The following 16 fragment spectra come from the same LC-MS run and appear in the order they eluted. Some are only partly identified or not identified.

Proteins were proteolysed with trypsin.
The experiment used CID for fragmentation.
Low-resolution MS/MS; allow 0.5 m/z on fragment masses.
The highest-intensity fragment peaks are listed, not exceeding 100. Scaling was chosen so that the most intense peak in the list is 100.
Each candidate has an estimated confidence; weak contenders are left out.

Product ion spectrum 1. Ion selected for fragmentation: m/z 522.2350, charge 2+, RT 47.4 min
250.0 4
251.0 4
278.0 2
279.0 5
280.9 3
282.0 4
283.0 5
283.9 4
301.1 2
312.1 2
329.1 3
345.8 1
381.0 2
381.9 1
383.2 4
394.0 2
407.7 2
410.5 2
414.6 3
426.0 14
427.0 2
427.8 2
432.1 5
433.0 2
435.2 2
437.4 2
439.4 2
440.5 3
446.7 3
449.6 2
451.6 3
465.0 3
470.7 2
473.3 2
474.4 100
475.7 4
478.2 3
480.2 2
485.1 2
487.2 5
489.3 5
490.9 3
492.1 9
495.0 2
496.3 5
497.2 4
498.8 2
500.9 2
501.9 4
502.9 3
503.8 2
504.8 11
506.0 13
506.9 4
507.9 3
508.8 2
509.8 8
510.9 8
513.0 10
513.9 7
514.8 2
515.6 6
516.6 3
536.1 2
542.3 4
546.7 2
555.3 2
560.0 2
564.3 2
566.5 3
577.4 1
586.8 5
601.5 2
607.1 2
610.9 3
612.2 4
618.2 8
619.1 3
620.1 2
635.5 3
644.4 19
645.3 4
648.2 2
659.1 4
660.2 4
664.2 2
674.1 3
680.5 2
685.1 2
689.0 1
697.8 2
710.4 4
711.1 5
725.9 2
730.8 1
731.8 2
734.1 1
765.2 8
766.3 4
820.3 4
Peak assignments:
b2: 279.0
y3: 329.1
b3: 426.0
b3 isotope: 427.0
y4: 432.1
y4 isotope: 433.0
prec-H2O++: 513.0
b5: 612.2
y6: 618.2
y6 isotope: 619.1
y7: 765.2
y7 isotope: 766.3
First choice: DYFVSCPGR, 40%

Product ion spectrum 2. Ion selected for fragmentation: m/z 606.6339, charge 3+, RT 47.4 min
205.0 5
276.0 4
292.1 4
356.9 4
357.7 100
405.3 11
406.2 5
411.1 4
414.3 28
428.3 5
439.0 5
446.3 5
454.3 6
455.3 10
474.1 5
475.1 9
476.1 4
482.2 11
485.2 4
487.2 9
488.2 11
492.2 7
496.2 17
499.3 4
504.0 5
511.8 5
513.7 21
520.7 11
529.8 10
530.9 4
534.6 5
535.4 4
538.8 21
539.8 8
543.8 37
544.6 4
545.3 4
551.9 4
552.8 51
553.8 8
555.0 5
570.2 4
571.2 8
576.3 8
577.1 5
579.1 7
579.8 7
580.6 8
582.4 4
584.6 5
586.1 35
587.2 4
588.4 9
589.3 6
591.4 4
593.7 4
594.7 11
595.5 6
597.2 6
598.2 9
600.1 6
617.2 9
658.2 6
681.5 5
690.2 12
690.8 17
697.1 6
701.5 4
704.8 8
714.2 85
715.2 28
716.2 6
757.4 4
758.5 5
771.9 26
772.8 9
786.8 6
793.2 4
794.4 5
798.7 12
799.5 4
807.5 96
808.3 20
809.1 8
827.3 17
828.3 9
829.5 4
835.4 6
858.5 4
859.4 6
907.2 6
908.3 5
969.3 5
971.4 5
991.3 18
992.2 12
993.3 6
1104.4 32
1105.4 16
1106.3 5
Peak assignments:
b2: 205.0
b3: 276.0
y6++: 357.7
y7++: 414.3
b4: 439.0
b9-H2O++: 487.2
y4: 488.2
b9++: 496.2
y14+++: 538.8
b10-H2O++: 543.8
b10++: 552.8
y5: 617.2
y12++: 690.8
y6: 714.2
y6 isotope: 715.2
y13++: 771.9
y14++: 807.5
y7: 827.3
y7 isotope: 828.3
b9: 991.3
b9 isotope: 992.2
b10: 1104.4
b10 isotope: 1105.4
First choice: TCAYTNHTVLPEALER, 99%

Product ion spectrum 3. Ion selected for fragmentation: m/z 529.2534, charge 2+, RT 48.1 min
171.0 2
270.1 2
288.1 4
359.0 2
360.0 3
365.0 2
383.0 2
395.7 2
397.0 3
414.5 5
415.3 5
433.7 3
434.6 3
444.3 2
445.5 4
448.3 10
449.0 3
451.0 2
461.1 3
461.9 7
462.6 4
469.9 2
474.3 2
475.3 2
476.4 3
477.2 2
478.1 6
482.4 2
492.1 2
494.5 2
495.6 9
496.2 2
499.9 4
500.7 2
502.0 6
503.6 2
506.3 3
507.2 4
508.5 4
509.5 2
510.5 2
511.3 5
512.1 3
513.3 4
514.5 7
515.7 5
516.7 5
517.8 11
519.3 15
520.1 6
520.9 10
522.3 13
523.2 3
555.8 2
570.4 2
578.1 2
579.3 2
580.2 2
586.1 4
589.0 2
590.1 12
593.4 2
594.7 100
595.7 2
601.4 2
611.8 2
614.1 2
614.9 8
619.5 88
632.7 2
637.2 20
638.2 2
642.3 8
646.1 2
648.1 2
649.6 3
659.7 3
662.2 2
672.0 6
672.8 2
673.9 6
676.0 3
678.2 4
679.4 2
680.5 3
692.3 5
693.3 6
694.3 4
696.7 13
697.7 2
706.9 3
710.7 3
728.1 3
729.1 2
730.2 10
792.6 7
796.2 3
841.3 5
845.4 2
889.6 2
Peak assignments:
b5: 580.2
b6: 693.3
y7: 841.3
First choice: TDLSYLCSR, 30%

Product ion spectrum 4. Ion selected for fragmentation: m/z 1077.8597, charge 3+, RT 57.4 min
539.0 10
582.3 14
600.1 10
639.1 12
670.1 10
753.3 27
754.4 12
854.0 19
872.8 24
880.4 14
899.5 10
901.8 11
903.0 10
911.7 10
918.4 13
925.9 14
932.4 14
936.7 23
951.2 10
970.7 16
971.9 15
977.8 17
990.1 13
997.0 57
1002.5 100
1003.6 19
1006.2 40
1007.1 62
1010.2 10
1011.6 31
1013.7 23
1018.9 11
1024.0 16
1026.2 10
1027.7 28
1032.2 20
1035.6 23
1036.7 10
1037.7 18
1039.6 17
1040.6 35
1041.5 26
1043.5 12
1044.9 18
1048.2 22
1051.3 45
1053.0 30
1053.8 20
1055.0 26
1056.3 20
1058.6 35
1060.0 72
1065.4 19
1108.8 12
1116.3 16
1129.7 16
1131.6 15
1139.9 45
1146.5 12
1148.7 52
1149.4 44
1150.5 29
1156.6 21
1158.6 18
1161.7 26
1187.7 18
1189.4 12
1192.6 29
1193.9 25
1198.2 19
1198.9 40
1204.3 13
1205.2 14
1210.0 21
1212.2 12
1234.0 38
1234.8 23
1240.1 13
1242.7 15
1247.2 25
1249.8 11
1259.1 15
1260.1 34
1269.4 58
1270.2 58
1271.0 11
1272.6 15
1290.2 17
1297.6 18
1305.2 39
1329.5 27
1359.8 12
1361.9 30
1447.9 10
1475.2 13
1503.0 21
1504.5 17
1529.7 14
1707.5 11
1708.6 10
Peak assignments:
y9++: 539.0
y5-H2O or y10++: 582.3
y28+++ or y18-H2O++: 1002.5
y18++: 1011.6
y29+++: 1040.6
y20++: 1148.7
b12-H2O: 1192.6
y21++: 1198.9
y22++: 1234.0
b24++: 1260.1
y23++: 1269.4
y24++: 1305.2
First choice: LLGPQNAAAVFQAQN(deam)SDVQDSPQHNPEQAR, 30%; or LLGPQNAAAVFQAQNSDVQDSPQHNPEQAR as its M+1 isotope, 30%; or LLGPQNAAAVFQAQ(deam)NSDVQDSPQHNPEQAR, 15%

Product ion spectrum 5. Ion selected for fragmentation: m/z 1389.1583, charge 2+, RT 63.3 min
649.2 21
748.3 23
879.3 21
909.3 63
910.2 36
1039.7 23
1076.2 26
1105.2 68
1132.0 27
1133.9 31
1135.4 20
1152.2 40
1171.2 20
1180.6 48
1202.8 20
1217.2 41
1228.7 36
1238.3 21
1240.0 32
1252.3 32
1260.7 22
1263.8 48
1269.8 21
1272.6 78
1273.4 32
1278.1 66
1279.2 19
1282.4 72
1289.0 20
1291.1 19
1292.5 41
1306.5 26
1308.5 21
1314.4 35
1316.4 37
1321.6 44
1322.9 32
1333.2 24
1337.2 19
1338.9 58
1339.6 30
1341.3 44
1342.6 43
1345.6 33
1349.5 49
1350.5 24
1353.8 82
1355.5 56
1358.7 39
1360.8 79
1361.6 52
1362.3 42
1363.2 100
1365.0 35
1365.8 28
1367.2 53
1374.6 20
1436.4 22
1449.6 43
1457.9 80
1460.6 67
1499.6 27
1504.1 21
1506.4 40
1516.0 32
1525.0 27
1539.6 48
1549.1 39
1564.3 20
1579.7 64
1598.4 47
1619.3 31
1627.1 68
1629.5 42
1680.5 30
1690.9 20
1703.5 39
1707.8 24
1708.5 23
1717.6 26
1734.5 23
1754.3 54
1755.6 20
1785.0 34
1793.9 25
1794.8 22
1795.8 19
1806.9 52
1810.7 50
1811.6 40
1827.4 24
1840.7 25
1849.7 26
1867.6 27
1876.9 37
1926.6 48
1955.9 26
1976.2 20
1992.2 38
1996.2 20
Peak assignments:
y8: 909.3
y8 isotope: 910.2
b10-H2O: 1076.2
y20++: 1152.2
y11 or y21++: 1180.6
y23++: 1272.6
b16-H2O: 1734.5
y16: 1810.7
y16 isotope: 1811.6
b17-H2O: 1849.7
b17: 1867.6
First choice: MTPSGYTLDQC(cam)IQTGVDNPGHPFIK as its M+1 isotope, 25%

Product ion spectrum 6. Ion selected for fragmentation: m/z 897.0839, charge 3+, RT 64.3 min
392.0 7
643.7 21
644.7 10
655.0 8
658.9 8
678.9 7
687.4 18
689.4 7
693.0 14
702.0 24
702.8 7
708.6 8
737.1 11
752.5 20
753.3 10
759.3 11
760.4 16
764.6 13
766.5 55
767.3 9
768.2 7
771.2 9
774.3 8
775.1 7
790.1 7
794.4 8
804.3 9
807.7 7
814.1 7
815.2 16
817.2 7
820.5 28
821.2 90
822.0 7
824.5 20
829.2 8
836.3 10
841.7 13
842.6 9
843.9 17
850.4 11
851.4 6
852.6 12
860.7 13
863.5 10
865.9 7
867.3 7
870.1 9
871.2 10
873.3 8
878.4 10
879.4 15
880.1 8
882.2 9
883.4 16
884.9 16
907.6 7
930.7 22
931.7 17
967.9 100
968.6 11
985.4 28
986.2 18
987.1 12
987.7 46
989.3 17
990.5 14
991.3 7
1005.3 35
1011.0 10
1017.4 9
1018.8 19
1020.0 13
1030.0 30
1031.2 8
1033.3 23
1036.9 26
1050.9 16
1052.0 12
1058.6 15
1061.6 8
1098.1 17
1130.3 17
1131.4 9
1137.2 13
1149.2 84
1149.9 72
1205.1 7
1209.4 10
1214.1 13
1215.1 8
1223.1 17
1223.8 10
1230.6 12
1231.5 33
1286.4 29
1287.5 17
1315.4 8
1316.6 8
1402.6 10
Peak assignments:
y12++: 687.4
b13++: 702.0
b15++: 815.2
y15++: 836.3
b16++: 850.4
y23+++: 873.3
b17++: 930.7
y8: 989.3
b21++: 1149.2
b22++: 1223.1
y11: 1286.4
y11 isotope: 1287.5
b13: 1402.6
First choice: ATFHTPFSQLGQSPEAC(cam)SSYTFPK as its M+1 isotope, 40%

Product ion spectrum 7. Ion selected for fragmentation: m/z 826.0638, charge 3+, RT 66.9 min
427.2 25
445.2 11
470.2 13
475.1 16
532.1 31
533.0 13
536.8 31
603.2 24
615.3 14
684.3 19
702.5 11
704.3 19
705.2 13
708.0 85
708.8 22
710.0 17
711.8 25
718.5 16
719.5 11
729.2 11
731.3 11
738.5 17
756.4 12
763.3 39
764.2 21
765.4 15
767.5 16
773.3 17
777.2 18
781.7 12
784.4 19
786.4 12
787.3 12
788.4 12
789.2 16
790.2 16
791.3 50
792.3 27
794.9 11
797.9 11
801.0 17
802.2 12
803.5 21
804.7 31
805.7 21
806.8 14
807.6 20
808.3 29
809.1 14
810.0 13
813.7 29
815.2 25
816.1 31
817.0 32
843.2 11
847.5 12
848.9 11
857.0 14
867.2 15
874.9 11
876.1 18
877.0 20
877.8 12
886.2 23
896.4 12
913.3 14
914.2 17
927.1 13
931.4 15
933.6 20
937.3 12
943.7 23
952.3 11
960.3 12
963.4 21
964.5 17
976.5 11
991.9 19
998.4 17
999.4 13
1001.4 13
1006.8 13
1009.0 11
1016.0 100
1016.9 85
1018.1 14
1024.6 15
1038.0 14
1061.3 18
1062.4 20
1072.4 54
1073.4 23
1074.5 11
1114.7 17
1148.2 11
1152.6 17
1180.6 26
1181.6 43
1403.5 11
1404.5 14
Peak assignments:
b4-H2O: 427.2
b4: 445.2
y4: 475.1
y5: 532.1
y5 isotope: 533.0
y10++: 536.8
y6: 603.2
b13++: 702.5
y14++: 708.0
y7: 763.3
y7 isotope: 764.2
y15++: 773.3
b15-H2O++: 791.3
b16++: 857.0
y17++: 886.2
y19++: 1016.0
b9: 1061.3
y10: 1072.4
y10 isotope: 1073.4
b13: 1403.5
First choice: VMTIPYQPMPASSPVIC(cam)AGGQDR as its M+1 isotope, 85%; or VMTIPYQ(deam)PMPASSPVIC(cam)AGGQDR, 5%
Either deamidation, or the instrument picked a heavier isotope.

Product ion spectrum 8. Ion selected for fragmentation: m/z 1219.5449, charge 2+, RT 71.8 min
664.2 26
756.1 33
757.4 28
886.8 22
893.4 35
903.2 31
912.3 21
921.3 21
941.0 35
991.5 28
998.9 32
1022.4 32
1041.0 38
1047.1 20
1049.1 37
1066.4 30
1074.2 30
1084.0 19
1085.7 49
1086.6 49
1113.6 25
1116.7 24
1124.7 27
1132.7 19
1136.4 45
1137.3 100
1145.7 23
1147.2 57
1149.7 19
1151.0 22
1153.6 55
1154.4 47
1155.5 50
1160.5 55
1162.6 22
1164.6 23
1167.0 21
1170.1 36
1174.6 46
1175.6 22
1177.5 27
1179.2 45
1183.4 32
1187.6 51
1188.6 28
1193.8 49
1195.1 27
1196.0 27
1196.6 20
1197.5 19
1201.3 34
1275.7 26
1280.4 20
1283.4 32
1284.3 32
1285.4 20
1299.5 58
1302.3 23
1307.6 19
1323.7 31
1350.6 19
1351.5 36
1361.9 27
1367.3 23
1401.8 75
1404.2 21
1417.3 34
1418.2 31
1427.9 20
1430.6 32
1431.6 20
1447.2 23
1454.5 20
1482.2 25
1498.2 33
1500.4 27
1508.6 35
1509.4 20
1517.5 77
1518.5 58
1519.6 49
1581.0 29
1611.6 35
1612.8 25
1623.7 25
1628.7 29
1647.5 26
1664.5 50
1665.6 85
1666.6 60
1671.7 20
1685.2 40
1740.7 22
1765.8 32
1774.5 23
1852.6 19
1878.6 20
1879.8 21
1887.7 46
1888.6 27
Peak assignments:
y5: 664.2
b9-H2O: 756.1
y7: 893.4
b10-H2O: 903.2
b10: 921.3
y9: 1136.4
b12-H2O: 1137.3
y20++: 1155.5
y10: 1283.4
b13-H2O: 1284.3
b13: 1302.3
b14: 1417.3
b14 isotope: 1418.2
y11: 1430.6
y11 isotope: 1431.6
y12: 1517.5
y12 isotope: 1518.5
y13-NH3: 1647.5
y13: 1664.5
b17: 1774.5
y15: 1878.6
y15 isotope: 1879.8
b18: 1887.7
b18 isotope: 1888.6
First choice: AGAEGSSN(deam)VFSM(ox)FDQTQIQEFK, 80%

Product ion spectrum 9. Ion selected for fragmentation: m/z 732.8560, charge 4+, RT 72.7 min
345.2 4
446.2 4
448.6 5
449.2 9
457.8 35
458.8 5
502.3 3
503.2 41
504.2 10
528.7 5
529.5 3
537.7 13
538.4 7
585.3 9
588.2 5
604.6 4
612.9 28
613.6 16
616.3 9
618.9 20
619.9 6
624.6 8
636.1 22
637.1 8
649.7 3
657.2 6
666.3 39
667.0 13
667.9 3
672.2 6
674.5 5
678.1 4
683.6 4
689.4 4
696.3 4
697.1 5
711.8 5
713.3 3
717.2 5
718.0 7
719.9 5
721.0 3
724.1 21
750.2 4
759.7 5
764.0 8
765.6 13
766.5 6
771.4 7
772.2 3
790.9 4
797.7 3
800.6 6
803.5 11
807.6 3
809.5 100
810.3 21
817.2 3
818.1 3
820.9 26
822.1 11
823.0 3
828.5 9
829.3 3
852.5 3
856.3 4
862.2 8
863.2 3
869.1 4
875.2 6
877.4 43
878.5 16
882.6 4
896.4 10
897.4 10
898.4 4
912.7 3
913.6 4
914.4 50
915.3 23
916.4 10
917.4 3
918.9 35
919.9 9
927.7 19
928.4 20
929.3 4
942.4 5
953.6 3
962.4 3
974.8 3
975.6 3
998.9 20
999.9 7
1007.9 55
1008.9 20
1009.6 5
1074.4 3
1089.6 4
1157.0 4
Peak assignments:
y4: 446.2
y9++: 457.8
y5: 503.2
y5 isotope: 504.2
y10++: 537.7
y6: 616.3
b21+++ or b7-H2O: 809.5
b14++: 820.9
b22+++: 828.5
b15++: 877.4
y9: 914.4
y9 isotope: 915.3
b25+++ or b16-H2O++: 918.9
b16++ or y24-H2O+++: 928.4
b8: 942.4
b17++: 1007.9
First choice: AGHPFMWN(deam)EHLGYVLTC(cam)PSNLGTGLR, 70%

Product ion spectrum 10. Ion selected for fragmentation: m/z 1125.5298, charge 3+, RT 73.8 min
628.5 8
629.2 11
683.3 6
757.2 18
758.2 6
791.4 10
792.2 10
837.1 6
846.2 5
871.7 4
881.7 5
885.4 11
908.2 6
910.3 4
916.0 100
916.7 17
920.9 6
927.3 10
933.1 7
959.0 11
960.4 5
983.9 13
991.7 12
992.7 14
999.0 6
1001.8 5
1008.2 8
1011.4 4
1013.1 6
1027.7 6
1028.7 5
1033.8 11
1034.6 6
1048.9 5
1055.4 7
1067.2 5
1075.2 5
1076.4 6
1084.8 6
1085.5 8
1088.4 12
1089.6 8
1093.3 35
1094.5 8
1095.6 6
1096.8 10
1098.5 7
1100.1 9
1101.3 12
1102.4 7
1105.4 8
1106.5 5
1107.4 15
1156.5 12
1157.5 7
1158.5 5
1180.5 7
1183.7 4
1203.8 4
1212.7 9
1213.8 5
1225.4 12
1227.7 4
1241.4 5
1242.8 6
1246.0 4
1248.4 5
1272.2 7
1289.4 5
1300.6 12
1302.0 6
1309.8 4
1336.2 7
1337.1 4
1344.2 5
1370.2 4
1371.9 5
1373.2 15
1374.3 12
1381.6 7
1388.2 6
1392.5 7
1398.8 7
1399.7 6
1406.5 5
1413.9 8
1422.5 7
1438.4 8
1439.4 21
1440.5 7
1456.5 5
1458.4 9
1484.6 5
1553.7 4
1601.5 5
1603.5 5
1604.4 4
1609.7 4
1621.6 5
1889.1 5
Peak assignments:
y6: 757.2
y6 isotope: 758.2
y7: 885.4
y23-H2O+++: 916.0
y17++ or b26+++: 991.7
y9: 1055.4
y19++: 1100.1
b19-H2O++ or b19-NH3++: 1101.3
y10 or y20++: 1156.5
y21++: 1225.4
b23-H2O++: 1300.6
y23-H2O++: 1373.2
b12: 1392.5
y12: 1406.5
b25-H2O++ or b25-NH3++: 1413.9
y24++: 1439.4
y13: 1553.7
First choice: EGSSHNWQHITDQIGMFCFTGLKPEQVER, 99%

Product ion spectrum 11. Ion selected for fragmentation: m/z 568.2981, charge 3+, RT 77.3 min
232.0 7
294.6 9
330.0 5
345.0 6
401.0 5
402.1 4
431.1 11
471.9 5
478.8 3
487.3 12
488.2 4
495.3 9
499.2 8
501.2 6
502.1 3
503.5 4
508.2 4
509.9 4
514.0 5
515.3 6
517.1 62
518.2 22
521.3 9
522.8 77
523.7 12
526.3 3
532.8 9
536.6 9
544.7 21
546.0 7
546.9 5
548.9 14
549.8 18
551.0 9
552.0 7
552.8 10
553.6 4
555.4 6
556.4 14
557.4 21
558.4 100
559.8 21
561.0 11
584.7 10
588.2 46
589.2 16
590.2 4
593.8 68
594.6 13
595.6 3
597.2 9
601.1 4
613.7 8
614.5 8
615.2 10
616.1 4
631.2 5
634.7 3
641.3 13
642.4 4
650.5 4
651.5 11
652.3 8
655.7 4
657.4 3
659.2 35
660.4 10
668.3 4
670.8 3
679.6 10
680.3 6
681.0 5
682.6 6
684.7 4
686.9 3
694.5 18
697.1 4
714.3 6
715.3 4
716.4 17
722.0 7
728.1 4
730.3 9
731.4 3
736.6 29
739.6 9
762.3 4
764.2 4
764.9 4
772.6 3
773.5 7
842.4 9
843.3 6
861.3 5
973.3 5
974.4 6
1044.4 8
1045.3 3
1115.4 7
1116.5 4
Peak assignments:
y2: 232.0
y6++: 294.6
y3: 345.0
b4: 401.0
y9++: 431.1
b9++: 487.3
y10++: 495.3
y5-H2O: 499.2
y5: 517.1
y5 isotope: 518.2
b10++: 522.8
y11++: 544.7
b11++: 558.4
y6: 588.2
y6 isotope: 589.2
b12++: 593.8
b6-H2O: 597.2
b6: 615.2
b6 isotope: 616.1
y7-H2O: 641.3
y7-H2O isotope: 642.4
b13++: 651.5
y7: 659.2
y7 isotope: 660.4
b14++: 679.6
b7: 714.3
y14++: 716.4
y8: 730.3
y8 isotope: 731.4
b15++: 736.6
b8: 842.4
b8 isotope: 843.3
y9: 861.3
b9: 973.3
b10: 1044.4
b10 isotope: 1045.3
b11: 1115.4
b11 isotope: 1116.5
First choice: SAIETIVQMAAAN(deam)GIGR, 99%

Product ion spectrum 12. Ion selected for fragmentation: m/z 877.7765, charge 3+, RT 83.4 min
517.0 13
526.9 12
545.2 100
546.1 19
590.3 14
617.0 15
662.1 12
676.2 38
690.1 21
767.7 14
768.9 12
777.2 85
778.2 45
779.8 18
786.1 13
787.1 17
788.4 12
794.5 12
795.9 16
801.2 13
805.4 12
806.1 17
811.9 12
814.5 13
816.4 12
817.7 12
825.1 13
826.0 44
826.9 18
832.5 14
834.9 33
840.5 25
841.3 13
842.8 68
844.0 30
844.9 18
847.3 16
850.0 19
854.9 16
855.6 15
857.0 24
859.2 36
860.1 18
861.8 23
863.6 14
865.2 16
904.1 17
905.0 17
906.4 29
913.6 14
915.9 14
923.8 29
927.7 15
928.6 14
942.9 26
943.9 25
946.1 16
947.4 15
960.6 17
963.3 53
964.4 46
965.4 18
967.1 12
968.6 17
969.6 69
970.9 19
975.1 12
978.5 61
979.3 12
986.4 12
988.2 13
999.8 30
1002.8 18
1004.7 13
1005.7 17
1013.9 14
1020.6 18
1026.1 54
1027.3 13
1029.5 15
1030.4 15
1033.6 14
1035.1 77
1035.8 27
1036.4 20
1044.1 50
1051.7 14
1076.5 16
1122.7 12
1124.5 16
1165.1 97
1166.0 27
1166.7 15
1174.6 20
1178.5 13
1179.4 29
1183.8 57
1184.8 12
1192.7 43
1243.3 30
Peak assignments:
y5: 545.2
y5 isotope: 546.1
y6: 676.2
y7 or b7: 777.2
b15++: 834.9
b16++: 863.6
y8: 906.4
y9: 963.3
b18++: 978.5
b19++: 1044.1
b22++: 1192.7
b23++: 1243.3
First choice: LQVVEHAC(cam)SVTSLMLGETMPSITK, 90%

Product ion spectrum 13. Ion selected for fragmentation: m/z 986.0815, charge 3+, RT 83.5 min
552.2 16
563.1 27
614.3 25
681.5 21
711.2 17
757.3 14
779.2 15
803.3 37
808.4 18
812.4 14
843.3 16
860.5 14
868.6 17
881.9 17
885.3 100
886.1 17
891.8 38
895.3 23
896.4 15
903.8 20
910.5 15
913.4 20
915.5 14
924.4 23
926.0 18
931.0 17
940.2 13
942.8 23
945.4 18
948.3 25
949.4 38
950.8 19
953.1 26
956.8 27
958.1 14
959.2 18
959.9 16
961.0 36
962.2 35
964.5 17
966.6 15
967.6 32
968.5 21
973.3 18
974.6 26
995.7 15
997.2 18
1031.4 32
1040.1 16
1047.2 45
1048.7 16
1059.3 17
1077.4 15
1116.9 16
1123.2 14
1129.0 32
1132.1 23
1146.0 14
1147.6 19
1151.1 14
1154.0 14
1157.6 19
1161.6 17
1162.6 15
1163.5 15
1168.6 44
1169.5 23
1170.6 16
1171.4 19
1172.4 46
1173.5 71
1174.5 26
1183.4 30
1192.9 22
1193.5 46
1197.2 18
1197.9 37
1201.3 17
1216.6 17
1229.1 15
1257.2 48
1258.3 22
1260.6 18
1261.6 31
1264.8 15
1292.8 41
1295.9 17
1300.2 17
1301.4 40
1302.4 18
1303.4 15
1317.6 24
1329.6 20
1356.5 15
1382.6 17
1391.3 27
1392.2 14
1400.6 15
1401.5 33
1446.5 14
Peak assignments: none made
First choice: none found

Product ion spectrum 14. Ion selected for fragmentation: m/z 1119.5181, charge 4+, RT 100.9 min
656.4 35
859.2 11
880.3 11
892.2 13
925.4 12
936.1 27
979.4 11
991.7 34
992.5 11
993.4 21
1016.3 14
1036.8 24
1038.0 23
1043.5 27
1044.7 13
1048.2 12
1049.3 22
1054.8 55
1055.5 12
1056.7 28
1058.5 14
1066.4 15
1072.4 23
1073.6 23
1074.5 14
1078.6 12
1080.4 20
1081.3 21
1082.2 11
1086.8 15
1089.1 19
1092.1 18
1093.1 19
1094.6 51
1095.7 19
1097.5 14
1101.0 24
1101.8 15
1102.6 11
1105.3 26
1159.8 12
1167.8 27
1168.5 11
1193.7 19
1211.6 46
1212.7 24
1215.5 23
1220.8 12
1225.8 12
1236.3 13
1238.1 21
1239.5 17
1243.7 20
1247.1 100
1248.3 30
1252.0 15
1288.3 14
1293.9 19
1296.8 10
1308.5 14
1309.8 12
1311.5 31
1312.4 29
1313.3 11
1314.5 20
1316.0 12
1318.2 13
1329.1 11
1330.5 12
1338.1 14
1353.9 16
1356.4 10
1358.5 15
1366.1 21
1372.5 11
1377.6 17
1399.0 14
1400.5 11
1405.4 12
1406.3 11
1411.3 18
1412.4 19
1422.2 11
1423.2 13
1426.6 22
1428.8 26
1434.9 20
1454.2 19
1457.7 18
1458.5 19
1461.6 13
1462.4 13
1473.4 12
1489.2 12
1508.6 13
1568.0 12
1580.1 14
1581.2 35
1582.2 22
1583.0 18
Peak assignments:
y19++: 1094.6
y21++: 1211.6
y22++: 1247.1
y23++: 1296.8
y24++: 1353.9
y11: 1372.5
First choice: TSVSEMLETLSDDDFVNVASFNSNAQDVSC(cam)FQHLVQAN(deam)VR, 15%; or TSVSEMLETLSDDDFVNVASFN(deam)SNAQDVSC(cam)FQHLVQANVR, 15%; or TSVSEMLETLSDDDFVNVASFNSNAQDVSC(cam)FQ(deam)HLVQANVR, 10%; or TSVSEMLETLSDDDFVNVASFNSNAQDVSC(cam)FQHLVQ(deam)ANVR, 10%
These differ only in where the modification sits.

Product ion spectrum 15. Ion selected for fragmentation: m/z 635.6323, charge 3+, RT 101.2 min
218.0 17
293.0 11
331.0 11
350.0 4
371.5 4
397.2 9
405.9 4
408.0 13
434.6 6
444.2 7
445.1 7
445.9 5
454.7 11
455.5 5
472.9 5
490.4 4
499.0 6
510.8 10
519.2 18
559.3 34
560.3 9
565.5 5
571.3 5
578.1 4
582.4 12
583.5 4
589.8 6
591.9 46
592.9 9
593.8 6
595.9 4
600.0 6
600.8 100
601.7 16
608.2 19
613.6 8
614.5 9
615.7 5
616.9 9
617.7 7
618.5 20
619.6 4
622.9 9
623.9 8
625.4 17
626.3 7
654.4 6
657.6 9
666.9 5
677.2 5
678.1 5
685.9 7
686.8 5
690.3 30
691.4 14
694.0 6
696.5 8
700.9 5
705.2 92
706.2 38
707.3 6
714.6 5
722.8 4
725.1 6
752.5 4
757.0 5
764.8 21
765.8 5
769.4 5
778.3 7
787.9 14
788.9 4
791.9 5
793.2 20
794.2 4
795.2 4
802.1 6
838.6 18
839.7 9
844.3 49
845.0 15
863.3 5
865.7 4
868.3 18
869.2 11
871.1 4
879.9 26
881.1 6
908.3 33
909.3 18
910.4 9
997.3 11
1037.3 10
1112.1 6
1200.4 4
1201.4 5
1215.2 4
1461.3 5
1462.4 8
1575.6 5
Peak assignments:
y2: 218.0
y3: 331.0
b2: 350.0
y7++: 397.2
y4: 444.2
y8++: 454.7
y9++: 519.2
y5: 559.3
y5 isotope: 560.3
y10-H2O++: 591.9
y10++: 600.8
b9++: 608.2
y11++: 657.6
a5: 677.2
y6: 690.3
y6 isotope: 691.4
b5: 705.2
b5 isotope: 706.2
y13++: 778.3
b12++: 787.9
y7: 793.2
y7 isotope: 794.2
b13++: 844.3
b6: 868.3
b6 isotope: 869.2
b14++: 879.9
y8: 908.3
y8 isotope: 909.3
b7: 997.3
y9: 1037.3
y10: 1200.4
b11: 1461.3
First choice: YWELIYEDCMDLIAK, 99%

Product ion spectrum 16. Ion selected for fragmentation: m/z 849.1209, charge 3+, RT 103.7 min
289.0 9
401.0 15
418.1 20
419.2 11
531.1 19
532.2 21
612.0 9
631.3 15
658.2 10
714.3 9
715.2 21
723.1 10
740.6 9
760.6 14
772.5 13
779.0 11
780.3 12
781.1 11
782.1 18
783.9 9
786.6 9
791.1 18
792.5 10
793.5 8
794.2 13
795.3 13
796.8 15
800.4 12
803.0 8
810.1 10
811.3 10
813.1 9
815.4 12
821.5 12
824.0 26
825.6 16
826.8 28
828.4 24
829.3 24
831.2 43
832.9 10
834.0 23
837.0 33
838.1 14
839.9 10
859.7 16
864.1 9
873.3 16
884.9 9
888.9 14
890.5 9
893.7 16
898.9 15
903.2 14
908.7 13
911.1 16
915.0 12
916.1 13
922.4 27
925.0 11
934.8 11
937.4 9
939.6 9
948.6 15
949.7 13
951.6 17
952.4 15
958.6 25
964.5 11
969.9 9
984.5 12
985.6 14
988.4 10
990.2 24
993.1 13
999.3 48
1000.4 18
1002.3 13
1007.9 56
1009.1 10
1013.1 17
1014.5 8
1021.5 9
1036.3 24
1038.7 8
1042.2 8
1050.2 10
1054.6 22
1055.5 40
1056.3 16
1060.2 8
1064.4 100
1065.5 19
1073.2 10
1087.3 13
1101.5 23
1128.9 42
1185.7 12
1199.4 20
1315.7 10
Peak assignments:
y2: 289.0
y3: 418.1
y4: 531.1
b5: 631.3
b11++: 658.2
b12++: 723.1
y13++: 772.5
b13++: 780.3
b14++: 837.0
y7: 873.3
b17-H2O++ or b17-NH3++: 999.3
b17++: 1007.9
b18-H2O++: 1055.5
b18++: 1064.4
y9: 1101.5
b19++: 1128.9
b11: 1315.7
First choice: ELFLKEEISLLEDLN(deam)QVIENR, 70%; or ELFLKEEISLLEDLNQ(deam)VIENR, 20%; or ELFLKEEISLLEDLNQVIENR as its M+1 isotope, 5%